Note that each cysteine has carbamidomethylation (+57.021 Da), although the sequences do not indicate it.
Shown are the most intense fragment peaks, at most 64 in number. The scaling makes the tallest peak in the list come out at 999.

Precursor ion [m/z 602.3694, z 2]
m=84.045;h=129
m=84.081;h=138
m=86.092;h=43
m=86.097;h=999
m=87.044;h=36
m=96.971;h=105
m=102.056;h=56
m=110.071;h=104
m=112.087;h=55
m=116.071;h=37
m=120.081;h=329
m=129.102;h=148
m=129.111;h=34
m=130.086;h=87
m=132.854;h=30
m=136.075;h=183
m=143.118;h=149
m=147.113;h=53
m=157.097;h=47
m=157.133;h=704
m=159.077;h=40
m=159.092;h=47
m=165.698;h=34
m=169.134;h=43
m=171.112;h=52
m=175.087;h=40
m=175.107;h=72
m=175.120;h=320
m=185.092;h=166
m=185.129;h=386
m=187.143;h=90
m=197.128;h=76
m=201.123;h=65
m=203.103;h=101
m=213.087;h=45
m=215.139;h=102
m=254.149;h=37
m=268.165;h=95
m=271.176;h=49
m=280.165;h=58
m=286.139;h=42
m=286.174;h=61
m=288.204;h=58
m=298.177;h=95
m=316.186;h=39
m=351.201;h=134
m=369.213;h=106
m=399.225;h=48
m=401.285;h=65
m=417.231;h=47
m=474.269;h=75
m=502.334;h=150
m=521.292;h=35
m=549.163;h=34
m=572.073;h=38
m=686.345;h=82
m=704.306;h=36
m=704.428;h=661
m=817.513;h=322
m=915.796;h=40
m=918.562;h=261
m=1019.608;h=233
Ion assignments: 86.10 -> imm L/I, 112.09 -> imm R-NH3, 157.13 -> a(2), 175.11 -> internal TT-CO, 175.12 -> y(1), 185.09 -> internal TT-H2O, 185.13 -> b(2), 187.14 -> internal LT-CO, 197.13 -> internal LT-H2O, 203.10 -> internal TT, 215.14 -> internal LT, 268.17 -> b(3)-H2O, 271.18 -> y(2)-NH3, 286.17 -> b(3), 288.20 -> y(2), 298.18 -> internal LTT-H2O, 316.19 -> internal LTT, 369.21 -> b(4)-H2O, 401.29 -> y(3), 417.23 -> internal TTLT, 502.33 -> y(4), 704.43 -> y(6), 817.51 -> y(7), 918.56 -> y(8), 1019.61 -> y(9)
Sequence: ALTTLTTTILR
Reliability: almost certain, 99%
Formula: C53H98N14O17
Intensity explained: 66%
Bond coverage: 8 of 10
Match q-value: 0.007
From protein: CD81 antigen (Cd81, P35762)
Residues: 161-171
Observed mass: 1202.724 Da
Termini: one end was not made by the enzyme
Stretches of unproven order: A1-L2

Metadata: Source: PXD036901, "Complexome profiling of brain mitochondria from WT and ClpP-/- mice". The origin of the sample is Mus musculus. Brain mitochondria solubilised with digitonin, blue native PAGE (3-18% gradient), lanes cut into equal slices, in-gel trypsin digestion; nanoLC C18 on Q Exactive Plus, data-dependent acquisition. Proteins were cut into peptides with trypsin. Fragmentation method: HCD.